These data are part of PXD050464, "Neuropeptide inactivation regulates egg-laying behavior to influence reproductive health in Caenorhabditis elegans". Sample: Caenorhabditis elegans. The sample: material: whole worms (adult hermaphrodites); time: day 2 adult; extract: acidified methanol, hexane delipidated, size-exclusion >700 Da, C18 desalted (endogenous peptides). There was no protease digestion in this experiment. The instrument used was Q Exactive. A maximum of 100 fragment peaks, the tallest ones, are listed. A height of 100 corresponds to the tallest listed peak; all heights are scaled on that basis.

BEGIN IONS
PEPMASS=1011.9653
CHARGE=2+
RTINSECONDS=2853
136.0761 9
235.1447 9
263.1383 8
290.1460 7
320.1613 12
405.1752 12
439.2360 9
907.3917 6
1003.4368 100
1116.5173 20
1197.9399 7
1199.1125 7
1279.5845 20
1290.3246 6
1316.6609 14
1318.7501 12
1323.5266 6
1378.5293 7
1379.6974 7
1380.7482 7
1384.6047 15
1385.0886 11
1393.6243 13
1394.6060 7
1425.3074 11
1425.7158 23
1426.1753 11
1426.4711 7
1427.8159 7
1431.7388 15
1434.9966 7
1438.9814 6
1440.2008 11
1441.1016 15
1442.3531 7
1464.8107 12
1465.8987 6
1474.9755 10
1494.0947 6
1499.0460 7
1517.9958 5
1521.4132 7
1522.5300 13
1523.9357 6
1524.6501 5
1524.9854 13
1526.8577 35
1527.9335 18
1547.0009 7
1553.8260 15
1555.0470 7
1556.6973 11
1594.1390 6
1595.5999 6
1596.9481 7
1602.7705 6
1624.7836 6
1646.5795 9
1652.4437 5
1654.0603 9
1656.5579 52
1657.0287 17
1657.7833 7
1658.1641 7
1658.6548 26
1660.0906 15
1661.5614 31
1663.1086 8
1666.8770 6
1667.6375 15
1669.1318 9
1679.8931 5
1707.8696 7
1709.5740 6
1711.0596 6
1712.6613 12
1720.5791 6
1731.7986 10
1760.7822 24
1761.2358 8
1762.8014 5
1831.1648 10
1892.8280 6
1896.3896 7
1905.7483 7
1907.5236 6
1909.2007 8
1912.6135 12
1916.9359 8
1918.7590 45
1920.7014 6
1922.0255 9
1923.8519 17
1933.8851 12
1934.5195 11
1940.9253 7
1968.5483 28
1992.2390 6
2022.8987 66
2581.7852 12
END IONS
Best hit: VYGFYNYLPKEEDDRD, probability 0.99
Mods: none
Formula: C92H127N21O31
Precursor error: +7.6 ppm
Explained intensity: 21%
Backbone bonds with an ion: 10 of 15
Protein: Neuropeptide-Like Protein (nlp-57, Q19216)
Location: 35-50
Neutral mass: 2021.916 Da
Explained peaks:
ion	m/z
y8	1003.4368
y14	1760.7822
y10	1279.5845
y9	1116.5173
y15	1923.8519
y11	1393.6243
b3	320.1613
y3	405.1752
y12	1556.6973
imm Y	136.0761
a2	235.1447
b2	263.1383
y2	290.1460
b7	907.3917